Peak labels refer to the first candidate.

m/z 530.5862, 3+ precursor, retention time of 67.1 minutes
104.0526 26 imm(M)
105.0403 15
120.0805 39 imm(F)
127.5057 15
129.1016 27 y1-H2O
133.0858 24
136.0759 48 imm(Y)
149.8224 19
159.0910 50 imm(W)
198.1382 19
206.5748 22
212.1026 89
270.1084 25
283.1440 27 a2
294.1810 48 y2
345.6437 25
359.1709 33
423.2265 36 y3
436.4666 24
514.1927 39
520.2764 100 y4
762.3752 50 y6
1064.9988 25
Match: YFWTMVNQPEFK
Match probability: 0.90
PTMs: none
Formula: C77H104N16O19S
Theoretical neutral mass: 1588.7384 Da
Backbone bonds with an ion: 4 of 11
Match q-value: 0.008

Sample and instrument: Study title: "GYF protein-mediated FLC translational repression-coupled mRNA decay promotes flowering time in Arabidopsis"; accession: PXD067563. The sample was obtained from Arabidopsis thaliana. Conditions of this sample: material: seedlings; time: 1 week old; genotype: gyf-1 complemented with pGYF1-GYF1-GFP; treatment: GFP-Trap pull-down; extract: GFP-Trap immunoprecipitate, on-bead digest. Proteolysis: trypsin. Mass spectrometer Orbitrap Eclipse, fragmentation HCD.